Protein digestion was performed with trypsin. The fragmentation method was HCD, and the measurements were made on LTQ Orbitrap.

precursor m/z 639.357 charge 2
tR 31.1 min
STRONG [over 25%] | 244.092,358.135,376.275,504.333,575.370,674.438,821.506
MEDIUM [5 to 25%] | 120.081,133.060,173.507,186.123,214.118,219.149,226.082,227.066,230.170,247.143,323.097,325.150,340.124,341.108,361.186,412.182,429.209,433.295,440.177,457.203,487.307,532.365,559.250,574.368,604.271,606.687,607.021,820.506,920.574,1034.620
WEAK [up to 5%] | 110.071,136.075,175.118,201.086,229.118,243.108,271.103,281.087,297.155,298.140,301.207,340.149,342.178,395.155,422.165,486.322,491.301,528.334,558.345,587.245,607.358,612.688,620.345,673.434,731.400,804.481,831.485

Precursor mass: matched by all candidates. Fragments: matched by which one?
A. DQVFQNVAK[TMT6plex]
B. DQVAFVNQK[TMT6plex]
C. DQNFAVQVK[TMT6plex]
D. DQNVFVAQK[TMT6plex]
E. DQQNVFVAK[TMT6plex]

Choice D (DQNVFVAQK[TMT6plex]). Tally of matched b and y ions: 3 for A, 4 for B, 5 for C, 11 for D and 3 for E.

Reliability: 99%
Fragment matches: 376.275 = y1, 504.333 = y2, 575.370 = y3, 674.438 = y4, 821.506 = y5, 920.574 = y6, 1034.620 = y7, 244.092 = b2, 358.135 = b3, 457.203 = b4, 604.271 = b5, 486.322 = y2-18, 487.307 = y2-17, 558.345 = y3-17, 804.481 = y5-17, 226.082 = b2-18, 227.066 = b2-17, 340.124 = b3-18, 341.108 = b3-17, 440.177 = b4-17, 587.245 = b5-17, 429.209 = a4, 186.123 = internal NV-28, 214.118 = internal NV, 219.149 = internal VF-28, 243.108 = internal QN, 247.143 = internal VF, 342.178 = internal QNV, 361.186 = internal NVF, 120.081 = F immonium, 230.170 = cleaved tag